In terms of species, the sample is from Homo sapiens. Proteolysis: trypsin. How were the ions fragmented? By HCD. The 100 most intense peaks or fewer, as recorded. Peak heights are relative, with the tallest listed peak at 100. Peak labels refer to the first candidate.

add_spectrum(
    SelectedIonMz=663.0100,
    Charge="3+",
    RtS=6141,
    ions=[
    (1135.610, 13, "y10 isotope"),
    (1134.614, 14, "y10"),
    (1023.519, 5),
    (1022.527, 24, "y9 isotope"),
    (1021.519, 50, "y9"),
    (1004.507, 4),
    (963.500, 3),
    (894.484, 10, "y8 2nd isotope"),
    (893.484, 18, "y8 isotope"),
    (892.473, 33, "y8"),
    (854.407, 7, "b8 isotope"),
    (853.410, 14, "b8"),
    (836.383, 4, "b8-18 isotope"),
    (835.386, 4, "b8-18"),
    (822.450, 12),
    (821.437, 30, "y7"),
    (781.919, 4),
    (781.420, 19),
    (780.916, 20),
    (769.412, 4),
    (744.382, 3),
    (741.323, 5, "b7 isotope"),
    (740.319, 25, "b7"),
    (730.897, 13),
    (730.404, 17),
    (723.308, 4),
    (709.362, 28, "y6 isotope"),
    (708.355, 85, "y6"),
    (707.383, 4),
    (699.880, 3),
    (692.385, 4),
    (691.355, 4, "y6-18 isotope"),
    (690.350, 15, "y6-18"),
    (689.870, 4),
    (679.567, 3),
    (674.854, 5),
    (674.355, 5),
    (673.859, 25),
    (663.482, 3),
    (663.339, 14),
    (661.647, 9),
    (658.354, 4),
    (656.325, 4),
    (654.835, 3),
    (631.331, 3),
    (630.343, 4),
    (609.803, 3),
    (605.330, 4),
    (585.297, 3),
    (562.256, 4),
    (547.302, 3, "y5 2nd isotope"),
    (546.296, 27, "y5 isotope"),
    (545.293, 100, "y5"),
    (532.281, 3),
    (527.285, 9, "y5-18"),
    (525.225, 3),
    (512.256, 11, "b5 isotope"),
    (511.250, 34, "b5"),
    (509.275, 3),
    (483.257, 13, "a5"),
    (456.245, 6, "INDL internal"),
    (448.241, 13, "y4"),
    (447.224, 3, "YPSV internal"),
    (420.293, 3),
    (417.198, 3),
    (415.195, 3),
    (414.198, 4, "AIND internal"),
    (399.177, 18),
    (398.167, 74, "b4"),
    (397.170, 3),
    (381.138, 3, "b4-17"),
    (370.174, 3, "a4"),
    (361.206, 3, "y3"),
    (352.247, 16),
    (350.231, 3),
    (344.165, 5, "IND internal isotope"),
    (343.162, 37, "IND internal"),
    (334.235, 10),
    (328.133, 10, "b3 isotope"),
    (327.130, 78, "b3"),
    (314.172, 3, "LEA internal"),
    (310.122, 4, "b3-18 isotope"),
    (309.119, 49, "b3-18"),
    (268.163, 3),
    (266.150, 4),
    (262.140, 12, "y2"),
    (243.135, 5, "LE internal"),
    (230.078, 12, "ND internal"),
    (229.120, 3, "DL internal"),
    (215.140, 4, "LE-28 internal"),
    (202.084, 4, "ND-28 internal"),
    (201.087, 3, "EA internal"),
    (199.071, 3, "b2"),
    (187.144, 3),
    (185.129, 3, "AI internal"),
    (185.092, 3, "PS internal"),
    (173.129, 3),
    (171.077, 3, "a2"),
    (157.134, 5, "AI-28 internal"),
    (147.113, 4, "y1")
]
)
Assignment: (pyro)-QSQAINDLLEAIYPSVDK
Confidence in the match: probable, 90%
Not ruled out: n/a
PTMs: cyclisation to pyroglutamate on the N-terminus; Molecular formula: C88H139N21O31; Precursor error: +6.8 ppm; Explained intensity: 76%; Backbone bonds with an ion: 15 of 17